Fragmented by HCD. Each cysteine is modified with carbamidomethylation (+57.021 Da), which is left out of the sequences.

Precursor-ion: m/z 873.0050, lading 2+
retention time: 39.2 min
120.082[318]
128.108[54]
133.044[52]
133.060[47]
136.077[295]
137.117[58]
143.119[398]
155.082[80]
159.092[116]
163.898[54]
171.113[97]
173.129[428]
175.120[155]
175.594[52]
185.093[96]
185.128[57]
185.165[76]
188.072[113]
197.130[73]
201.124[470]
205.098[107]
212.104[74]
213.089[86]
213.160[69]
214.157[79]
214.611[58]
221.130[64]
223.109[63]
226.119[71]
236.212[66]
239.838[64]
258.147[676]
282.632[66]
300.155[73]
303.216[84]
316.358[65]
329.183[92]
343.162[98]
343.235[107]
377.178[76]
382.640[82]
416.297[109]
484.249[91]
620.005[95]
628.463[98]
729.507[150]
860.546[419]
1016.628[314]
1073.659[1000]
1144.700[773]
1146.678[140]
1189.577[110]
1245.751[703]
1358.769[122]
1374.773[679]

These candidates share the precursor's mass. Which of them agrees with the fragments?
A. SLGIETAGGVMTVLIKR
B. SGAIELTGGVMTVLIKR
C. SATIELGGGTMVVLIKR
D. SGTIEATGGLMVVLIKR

Choose A, SLGIETAGGVMTVLIKR.

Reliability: secure, 99%
Matched peaks:
LG-CO internal 143.119
LG internal 171.113
a2 173.129
y1 175.120
VL-CO internal 185.165
b2 201.124
VL internal 213.160
b3 258.147
y2 303.216
y3 416.297
y5 628.463
y6 729.507
y7 860.546
y9 1016.628
y10 1073.659
y11 1144.700
y12 1245.751
y13 1374.773